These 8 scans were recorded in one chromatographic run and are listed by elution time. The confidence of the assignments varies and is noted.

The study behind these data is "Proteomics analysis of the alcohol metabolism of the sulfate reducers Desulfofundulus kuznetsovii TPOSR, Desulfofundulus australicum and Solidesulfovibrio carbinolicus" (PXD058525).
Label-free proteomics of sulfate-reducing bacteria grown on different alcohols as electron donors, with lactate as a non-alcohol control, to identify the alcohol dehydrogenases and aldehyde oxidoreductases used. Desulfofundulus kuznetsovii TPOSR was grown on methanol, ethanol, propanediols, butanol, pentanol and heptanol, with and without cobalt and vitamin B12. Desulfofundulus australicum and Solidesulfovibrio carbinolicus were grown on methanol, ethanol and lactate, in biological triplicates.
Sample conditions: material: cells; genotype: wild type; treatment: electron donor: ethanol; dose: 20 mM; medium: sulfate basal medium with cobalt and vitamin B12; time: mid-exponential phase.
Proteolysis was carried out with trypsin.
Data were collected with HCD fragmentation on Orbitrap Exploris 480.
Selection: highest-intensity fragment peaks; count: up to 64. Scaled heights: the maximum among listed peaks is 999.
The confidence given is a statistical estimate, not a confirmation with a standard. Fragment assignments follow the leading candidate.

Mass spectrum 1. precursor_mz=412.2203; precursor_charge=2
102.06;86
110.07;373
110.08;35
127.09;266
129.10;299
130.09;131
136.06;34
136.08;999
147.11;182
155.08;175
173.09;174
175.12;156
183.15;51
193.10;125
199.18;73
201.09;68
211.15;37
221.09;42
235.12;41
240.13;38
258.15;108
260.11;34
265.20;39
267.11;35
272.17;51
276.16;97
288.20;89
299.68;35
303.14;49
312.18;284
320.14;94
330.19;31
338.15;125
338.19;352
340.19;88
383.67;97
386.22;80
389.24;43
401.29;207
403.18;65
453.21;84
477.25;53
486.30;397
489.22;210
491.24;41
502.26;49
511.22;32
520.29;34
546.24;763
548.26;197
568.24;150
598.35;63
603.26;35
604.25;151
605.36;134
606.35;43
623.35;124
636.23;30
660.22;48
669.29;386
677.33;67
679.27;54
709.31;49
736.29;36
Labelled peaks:
immonium E 102.06
immonium H 110.07
y(1)-H2O 129.10
y(1)-NH3 130.09
y(1) 147.11
a(2) 173.09
b(2) 201.09
y(2)-H2O 258.15
y(2) 276.16
y(5)^2 312.18
b(3)-H2O 320.14
b(3) 338.15
PIE internal 340.19
y(3) 389.24
EHPI internal 477.25
y(4) 486.30
y(5) 623.35
b(6) 677.33
Suggested sequence: AEHPIEK (confidence 99%)

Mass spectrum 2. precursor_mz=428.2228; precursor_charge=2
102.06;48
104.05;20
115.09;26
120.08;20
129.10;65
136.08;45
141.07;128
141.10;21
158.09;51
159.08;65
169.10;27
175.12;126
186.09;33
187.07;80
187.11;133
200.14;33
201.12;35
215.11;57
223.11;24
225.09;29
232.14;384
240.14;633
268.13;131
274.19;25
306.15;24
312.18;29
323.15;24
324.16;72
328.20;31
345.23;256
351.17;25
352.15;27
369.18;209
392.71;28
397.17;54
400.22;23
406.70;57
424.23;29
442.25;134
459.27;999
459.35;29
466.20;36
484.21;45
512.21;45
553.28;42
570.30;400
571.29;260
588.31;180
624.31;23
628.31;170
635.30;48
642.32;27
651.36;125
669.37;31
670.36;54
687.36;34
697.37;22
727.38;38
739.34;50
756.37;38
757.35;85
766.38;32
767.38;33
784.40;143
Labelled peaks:
y(1)-NH3 158.09
a(2) 159.08
y(1) 175.12
b(2) 187.07
y(2)-NH3 215.11
y(2) 232.14
b(3)-H2O 268.13
y(3)-NH3 328.20
y(3) 345.23
a(4) 369.18
b(4) 397.17
y(4)-NH3 442.25
y(4) 459.27
y(5)-NH3 553.28
y(5) 570.30
b(6) 624.31
y(6)-H2O 651.36
y(6) 669.37
y(7)-H2O 766.38
y(7)-NH3 767.38
y(7) 784.40
Suggested sequence: ADVE(-18.01)NLGR (confidence 50%); AD(-18.01)VENLGR (confidence 25%)
These differ only in where the modification sits.

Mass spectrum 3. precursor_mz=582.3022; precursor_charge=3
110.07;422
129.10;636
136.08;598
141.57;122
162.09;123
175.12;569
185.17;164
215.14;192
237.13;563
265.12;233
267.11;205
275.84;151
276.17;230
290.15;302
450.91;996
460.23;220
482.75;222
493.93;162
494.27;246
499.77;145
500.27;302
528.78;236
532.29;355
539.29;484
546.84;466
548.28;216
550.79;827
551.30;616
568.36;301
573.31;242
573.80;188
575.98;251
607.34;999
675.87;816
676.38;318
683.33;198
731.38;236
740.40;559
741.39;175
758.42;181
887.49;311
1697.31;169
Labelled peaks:
immonium H 110.07
immonium Y 136.08
y(1) 175.12
IT internal 215.14
a(2) 237.13
b(2) 265.12
y(12)^3 450.91
y(13)^3 493.93
y(13)^3 iso1 494.27
y(9)^2 500.27
y(14)^3 548.28
y(10)^2 550.79
y(5) 573.31
y(11)^2 607.34
y(12)^2 675.87
y(13)-H2O^2 731.38
y(13)^2 740.40
Suggested sequence: TYEHITPETVGNARR via the M+1 peak (confidence 99%)

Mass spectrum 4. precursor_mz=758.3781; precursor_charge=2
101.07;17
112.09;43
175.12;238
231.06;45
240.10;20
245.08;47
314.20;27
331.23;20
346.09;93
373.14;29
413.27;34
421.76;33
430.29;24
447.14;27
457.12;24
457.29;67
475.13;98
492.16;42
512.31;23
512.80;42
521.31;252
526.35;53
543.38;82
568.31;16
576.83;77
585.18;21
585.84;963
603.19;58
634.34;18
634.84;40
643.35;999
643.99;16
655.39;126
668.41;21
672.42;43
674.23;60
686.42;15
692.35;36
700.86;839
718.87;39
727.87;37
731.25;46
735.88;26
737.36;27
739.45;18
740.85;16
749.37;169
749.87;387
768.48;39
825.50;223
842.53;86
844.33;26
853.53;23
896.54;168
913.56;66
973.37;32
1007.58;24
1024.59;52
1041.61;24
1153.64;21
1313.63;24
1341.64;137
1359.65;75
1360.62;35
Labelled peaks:
immonium Q 101.07
immonium R-NH3 112.09
y(1) 175.12
b(2) 231.06
DE internal 245.08
y(2)-NH3 314.20
y(2) 331.23
b(3) 346.09
DEQ internal 373.14
y(3)-NH3 413.27
y(7)^2 421.76
y(3) 430.29
a(4) 447.14
b(4)-H2O 457.12
y(8)^2 457.29
b(4) 475.13
y(9)-H2O^2 512.31
y(9)-NH3^2 512.80
y(9)^2 521.31
y(4)-NH3 526.35
y(4) 543.38
y(10)-H2O^2 576.83
b(5)-H2O 585.18
y(10)^2 585.84
b(5) 603.19
y(11)-H2O^2 634.34
y(11)-NH3^2 634.84
y(11)^2 643.35
y(5)-NH3 655.39
y(5) 672.42
b(6) 674.23
y(12)-NH3^2 692.35
y(12)^2 700.86
b(7) 731.25
p-H2O^2 749.37
p-NH3^2 749.87
y(6)-NH3 768.48
y(7)-NH3 825.50
y(7) 842.53
b(8) 844.33
y(8)-NH3 896.54
y(8) 913.56
b(9) 973.37
y(9)-NH3 1024.59
y(10)-NH3 1153.64
a(12) 1313.63
b(12) 1341.64
Suggested sequence: DDDEQAGIEIVRR (confidence 99%)

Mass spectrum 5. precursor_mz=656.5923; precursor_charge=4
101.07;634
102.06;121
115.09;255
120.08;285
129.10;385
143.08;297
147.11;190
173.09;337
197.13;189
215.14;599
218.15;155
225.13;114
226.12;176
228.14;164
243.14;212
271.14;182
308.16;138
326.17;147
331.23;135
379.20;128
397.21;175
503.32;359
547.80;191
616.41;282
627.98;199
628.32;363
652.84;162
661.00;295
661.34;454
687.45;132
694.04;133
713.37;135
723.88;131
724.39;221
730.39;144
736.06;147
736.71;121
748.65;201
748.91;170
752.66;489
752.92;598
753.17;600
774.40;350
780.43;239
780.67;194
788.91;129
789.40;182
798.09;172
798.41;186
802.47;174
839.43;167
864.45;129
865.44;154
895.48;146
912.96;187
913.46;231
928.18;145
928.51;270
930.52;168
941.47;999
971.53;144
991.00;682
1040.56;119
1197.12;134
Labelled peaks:
immonium Q 101.07
a(1) 102.06
immonium F 120.08
y(1)-H2O 129.10
y(1) 147.11
a(2) 215.14
b(2)-H2O 225.13
AGV internal 228.14
b(2) 243.14
b(3)-H2O 326.17
b(4)-H2O 397.21
y(9)^2 547.80
y(16)^3 627.98
y(16)^3 iso1 628.32
y(17)^3 661.00
y(17)^3 iso1 661.34
y(18)^3 694.04
y(20)^3 736.71
b(9)-H2O 780.43
y(13)^2 788.91
y(13)^2 iso1 789.40
y(14)^2 839.43
y(15)^2 912.96
y(15)^2 iso1 913.46
y(16)^2 941.47
y(17)^2 991.00
y(18)^2 1040.56
Suggested sequence: ELTAAGVVGFTMHVDSHQVRPGWK via the M+1 peak (confidence 90%)

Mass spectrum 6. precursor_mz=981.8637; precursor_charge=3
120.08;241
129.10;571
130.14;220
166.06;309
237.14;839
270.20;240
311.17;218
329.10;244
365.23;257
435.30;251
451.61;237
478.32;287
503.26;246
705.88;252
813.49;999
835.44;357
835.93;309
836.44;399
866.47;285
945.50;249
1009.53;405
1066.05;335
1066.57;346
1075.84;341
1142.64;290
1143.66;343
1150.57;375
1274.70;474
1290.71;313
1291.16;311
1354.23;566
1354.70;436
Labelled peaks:
immonium F 120.08
y(1)-H2O 129.10
b(2) 237.14
b(3) 365.23
b(4) 478.32
y(8) 813.49
b(15)^2 835.44
y(11) 1142.64
b(11) 1150.57
b(25)-H2O^2 1354.23
b(25)-NH3^2 1354.70
Suggested sequence: VHKLQSGDDGLKMFIMSEIPSNAILAK via the M+1 peak (confidence 90%)

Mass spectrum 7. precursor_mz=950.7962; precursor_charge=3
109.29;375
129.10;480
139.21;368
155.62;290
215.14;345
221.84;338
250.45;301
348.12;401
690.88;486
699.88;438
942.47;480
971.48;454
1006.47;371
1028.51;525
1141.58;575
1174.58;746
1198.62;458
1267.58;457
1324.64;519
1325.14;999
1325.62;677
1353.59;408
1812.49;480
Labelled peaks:
b(14)-H2O^2 690.88
b(14)^2 699.88
b(9) 971.48
y(9) 1006.47
b(10) 1028.51
b(11) 1141.58
b(12) 1198.62
b(25)^2 1324.64
b(25)^2 iso1 1325.14
y(12) 1353.59
Suggested sequence: SDAIRDELAGLGVTVMDTPTGPQWDIA plus a sodium ion in place of a proton (+21.982 Da), site not determined (confidence 40%)

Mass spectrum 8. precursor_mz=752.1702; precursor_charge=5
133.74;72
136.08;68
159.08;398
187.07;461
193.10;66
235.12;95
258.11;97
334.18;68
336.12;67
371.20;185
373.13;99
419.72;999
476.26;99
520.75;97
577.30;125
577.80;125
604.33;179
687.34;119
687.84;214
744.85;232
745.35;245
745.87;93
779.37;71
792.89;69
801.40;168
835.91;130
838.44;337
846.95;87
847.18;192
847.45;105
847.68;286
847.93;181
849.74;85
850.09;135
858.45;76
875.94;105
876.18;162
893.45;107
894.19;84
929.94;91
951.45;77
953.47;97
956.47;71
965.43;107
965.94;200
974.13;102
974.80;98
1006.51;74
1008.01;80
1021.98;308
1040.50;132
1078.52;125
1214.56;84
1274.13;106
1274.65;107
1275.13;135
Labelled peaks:
immonium Y 136.08
a(2) 159.08
b(2) 187.07
PH internal 235.12
b(3) 258.11
GYL internal 334.18
DGY internal 336.12
y(6)^2 371.20
b(4) 373.13
y(7)^2 419.72
y(4) 476.26
y(9)^2 520.75
y(10)^2 577.30
y(10)^2 iso1 577.80
y(5) 604.33
y(12)^2 687.34
y(13)^2 744.85
y(13)^2 iso1 745.35
y(14)-NH3^2 792.89
y(14)^2 801.40
y(7) 838.44
y(8) 953.47
b(18)^2 965.43
b(18)^2 iso1 965.94
b(19)^2 1021.98
y(9) 1040.50
b(20)^2 1078.52
Suggested sequence: DAADPFIGKAVEQLYDSALLLDGYLSDPHQMVAR with a potassium ion in place of a proton (+37.956 Da); the site is not settled (confidence 40%)